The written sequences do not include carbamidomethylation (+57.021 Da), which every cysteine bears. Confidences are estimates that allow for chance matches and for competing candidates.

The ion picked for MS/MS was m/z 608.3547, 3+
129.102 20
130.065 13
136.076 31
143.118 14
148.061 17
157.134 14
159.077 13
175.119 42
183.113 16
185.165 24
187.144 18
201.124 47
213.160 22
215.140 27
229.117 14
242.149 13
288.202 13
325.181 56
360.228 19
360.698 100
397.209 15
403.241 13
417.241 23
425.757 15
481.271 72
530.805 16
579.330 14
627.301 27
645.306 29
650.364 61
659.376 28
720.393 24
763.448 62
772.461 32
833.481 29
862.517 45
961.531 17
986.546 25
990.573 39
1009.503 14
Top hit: RQHLNALQVIAQYLR (almost certain, 99%)
Modifications: none
Molecular formula: C81H135N27O21
Share of listed intensity explained: 62%
Backbone bonds with an ion: 9 of 14
Measured neutral mass: 1822.042 Da
Assignments: 136.076 = Imm-Y, 175.119 = y1, 185.165 = internal VI-CO, 213.160 = internal VI, 242.149 = internal LQ, 288.202 = y2, 325.181 = b5^2, 360.698 = b6^2, 417.241 = b7^2, 481.271 = b8^2, 530.805 = b9^2, 579.330 = y4, 650.364 = y5, 720.393 = b6, 763.448 = y6, 833.481 = b7, 862.517 = y7, 961.531 = b8, 990.573 = y8

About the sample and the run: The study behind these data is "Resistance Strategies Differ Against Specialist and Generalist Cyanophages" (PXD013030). Conditions of this sample: organism: Synechococcus; treatment: cyanophage infection. The digest was prepared with trypsin. Instrument: Q Exactive; fragmentation: HCD.